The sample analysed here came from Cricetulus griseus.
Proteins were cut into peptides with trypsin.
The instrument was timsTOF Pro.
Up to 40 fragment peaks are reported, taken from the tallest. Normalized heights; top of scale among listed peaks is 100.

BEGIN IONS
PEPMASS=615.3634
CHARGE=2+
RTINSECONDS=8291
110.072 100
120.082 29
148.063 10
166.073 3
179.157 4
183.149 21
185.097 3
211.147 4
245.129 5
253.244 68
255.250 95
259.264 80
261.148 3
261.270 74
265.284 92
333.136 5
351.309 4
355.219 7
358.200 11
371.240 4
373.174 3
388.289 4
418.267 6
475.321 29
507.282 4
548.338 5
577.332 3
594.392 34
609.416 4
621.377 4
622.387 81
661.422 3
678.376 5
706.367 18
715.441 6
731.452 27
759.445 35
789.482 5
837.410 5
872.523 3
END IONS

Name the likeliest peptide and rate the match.
1. [TMTpro]-LGFHLPLE (confident, 98%)

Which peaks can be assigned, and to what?
110.07 imm(H); 622.39 b(3); 759.45 b(4); 594.39 a(3); 475.32 b(2); 120.08 imm(F); 731.45 a(4); 358.20 y(3); 148.06 y(1); 872.52 b(5); 261.15 y(2)

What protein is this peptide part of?
Plectin (PLEC, Q9JI55), residues 3740 to 3747; it is shared, with other genes numbering 2.

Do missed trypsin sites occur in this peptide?
No missed sites.

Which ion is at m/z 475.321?
The peak at m/z 475.321 is assigned to b(2), which represents the first 2 residues (LG), charge 1+.

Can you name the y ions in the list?
y1, y2 and y3.